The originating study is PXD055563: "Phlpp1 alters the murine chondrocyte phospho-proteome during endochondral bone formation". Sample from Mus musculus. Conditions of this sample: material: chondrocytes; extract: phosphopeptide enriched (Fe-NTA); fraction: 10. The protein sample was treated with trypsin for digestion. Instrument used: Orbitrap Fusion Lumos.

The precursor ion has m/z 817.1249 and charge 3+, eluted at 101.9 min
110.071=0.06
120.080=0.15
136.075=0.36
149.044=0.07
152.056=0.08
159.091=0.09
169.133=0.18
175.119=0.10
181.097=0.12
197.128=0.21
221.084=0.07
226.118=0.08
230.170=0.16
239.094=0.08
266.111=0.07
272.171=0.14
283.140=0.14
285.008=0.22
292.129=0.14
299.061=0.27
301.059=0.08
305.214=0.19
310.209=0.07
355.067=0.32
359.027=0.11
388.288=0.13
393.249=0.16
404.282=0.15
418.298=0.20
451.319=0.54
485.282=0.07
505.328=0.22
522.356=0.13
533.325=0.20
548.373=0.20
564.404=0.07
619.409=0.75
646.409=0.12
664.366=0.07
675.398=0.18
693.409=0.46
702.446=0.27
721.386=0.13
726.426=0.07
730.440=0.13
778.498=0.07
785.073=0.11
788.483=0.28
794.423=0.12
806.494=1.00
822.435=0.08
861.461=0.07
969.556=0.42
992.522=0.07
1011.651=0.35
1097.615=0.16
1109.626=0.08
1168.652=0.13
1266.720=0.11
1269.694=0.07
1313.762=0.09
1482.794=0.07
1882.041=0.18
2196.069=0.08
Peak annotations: imm(Y) at 136.075, internal PV-CO at 169.133, internal PV at 197.128, internal YQ at 292.129, tag ion at 305.214, y3 2+ at 310.209, b1 at 418.298, y1 at 451.319, b2 at 505.328, y2 at 522.356, y3 at 619.409, b4-H2O at 675.398, b4 at 693.409, y4-H3PO4 at 702.446, a5 at 778.498, b5-H2O at 788.483, b5 at 806.494, y12 2+ at 822.435, b6 at 969.556, y7-H3PO4 at 1011.651, b7 at 1097.615, y7 at 1109.626, b8 at 1168.652, b9 at 1269.694
Top hit: (tmtpro)-ISSTLYQATAPVLT(ph)PAK(tmtpro)
Est. probability: 0.99
Elemental formula: C96[13C]14H184N21[15N]4O34P
Calculated monoisotopic mass: 2448.3526 Da
Share of listed intensity explained: 57%
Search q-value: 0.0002
Protein's organism: Mus musculus
Precursor neutral mass: 2448.353 Da
Stretches of unproven order: S3-T4, P11-T14